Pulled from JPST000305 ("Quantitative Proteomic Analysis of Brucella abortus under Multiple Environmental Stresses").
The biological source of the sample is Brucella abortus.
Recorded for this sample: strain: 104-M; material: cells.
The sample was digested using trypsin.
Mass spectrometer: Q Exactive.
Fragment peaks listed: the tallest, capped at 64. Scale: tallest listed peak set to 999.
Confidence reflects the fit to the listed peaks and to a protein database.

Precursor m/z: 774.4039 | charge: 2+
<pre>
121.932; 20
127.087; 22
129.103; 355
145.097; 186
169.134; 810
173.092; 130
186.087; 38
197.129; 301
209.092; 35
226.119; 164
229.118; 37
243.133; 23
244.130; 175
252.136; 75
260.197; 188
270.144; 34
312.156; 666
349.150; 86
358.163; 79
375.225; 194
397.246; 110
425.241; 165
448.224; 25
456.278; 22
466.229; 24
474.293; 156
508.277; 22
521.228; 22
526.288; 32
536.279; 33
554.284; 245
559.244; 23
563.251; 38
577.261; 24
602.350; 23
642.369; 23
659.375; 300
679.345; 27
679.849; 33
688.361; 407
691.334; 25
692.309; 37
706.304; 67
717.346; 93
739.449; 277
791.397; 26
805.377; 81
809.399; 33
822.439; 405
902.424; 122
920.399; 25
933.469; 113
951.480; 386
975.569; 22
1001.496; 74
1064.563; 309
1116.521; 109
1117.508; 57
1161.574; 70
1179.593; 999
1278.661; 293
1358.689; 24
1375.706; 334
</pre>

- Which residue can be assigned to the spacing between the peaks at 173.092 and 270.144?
  Peak-to-peak difference 97.052; matches proline (P), residue mass 97.053.

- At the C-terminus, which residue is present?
  L/I, that is, leucine or isoleucine.

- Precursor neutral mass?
  Neutral mass: 1546.793 Da; formula: (m/z − 1.00728) × 2.

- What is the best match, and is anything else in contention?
  ATPVDLEYGQVDKL
Match confidence: 99%

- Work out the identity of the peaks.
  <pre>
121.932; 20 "unassigned"
127.087; 22 "unassigned"
129.103; 355 "unassigned"
145.097; 186 "a2"
169.134; 810 "internal PV-CO"
173.092; 130 "b2"
186.087; 38 "internal GQ"
197.129; 301 "internal PV"
209.092; 35 "unassigned"
226.119; 164 "unassigned"
229.118; 37 "internal DL"
243.133; 23 "internal LE"
244.130; 175 "internal DK"
252.136; 75 "b3-H2O"
260.197; 188 "y2"
270.144; 34 "b3"
312.156; 666 "internal PVD"
349.150; 86 "internal YGQ"
358.163; 79 "internal DLE"
375.225; 194 "y3"
397.246; 110 "unassigned"
425.241; 165 "internal PVDL"
448.224; 25 "unassigned"
456.278; 22 "y4-H2O"
466.229; 24 "b5-H2O"
474.293; 156 "y4"
508.277; 22 "unassigned"
521.228; 22 "internal DLEY"
526.288; 32 "unassigned"
536.279; 33 "unassigned"
554.284; 245 "internal PVDLE"
559.244; 23 "unassigned"
563.251; 38 "unassigned"
577.261; 24 "unassigned"
602.350; 23 "y5"
642.369; 23 "unassigned"
659.375; 300 "y6"
679.345; 27 "unassigned"
679.849; 33 "y12-NH3 2+"
688.361; 407 "y12 2+"
691.334; 25 "unassigned"
692.309; 37 "unassigned"
706.304; 67 "unassigned"
717.346; 93 "internal PVDLEY"
739.449; 277 "unassigned"
791.397; 26 "unassigned"
805.377; 81 "unassigned"
809.399; 33 "unassigned"
822.439; 405 "y7"
902.424; 122 "unassigned"
920.399; 25 "unassigned"
933.469; 113 "y8-H2O"
951.480; 386 "y8"
975.569; 22 "unassigned"
1001.496; 74 "unassigned"
1064.563; 309 "y9"
1116.521; 109 "unassigned"
1117.508; 57 "unassigned"
1161.574; 70 "y10-H2O"
1179.593; 999 "y10"
1278.661; 293 "y11"
1358.689; 24 "y12-NH3"
1375.706; 334 "y12"
</pre>

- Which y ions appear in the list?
  y2, y3, y4, y5, y6, y7, y8, y9, y10, y11 and y12.

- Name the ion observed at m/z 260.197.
  The annotation at m/z 260.197 is y2, which stands for the last 2 residues (KL), charge 1+.